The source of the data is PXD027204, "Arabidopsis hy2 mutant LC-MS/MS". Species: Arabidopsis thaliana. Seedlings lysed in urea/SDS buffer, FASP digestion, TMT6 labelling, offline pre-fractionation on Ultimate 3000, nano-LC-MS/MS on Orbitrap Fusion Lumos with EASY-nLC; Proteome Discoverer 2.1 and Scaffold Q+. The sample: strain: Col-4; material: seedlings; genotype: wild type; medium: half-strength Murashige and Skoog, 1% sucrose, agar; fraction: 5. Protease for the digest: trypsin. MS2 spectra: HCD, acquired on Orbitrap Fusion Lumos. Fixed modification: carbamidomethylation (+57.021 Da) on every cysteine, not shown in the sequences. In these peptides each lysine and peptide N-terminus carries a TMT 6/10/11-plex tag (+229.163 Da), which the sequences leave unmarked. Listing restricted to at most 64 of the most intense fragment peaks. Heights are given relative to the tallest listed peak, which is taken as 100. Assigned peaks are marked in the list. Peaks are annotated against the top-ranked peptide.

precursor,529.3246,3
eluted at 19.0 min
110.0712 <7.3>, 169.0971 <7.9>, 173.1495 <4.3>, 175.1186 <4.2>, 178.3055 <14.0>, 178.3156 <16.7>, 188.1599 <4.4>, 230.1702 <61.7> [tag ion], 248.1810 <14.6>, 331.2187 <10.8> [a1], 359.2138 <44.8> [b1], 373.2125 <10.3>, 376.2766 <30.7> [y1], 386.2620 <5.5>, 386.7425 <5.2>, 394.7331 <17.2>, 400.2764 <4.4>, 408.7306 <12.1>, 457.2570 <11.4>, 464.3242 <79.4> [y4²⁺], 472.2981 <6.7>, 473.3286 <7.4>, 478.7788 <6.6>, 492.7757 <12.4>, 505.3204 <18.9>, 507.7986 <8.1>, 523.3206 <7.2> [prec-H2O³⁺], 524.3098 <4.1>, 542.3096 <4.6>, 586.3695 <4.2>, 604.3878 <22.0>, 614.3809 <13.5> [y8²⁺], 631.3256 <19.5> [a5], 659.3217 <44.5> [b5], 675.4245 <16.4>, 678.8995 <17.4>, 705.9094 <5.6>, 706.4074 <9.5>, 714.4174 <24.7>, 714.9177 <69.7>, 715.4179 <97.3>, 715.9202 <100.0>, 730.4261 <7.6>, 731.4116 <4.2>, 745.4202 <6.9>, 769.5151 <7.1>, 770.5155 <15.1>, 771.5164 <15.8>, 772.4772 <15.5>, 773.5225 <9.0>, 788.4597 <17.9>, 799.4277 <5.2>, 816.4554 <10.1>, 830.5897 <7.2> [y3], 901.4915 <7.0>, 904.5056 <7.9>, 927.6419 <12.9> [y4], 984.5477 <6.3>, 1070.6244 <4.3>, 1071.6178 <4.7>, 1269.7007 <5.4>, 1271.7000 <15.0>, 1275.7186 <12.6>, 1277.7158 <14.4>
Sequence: EGGGEPPKK
Chance of being right: 0.40
Measured neutral mass: 1584.952 Da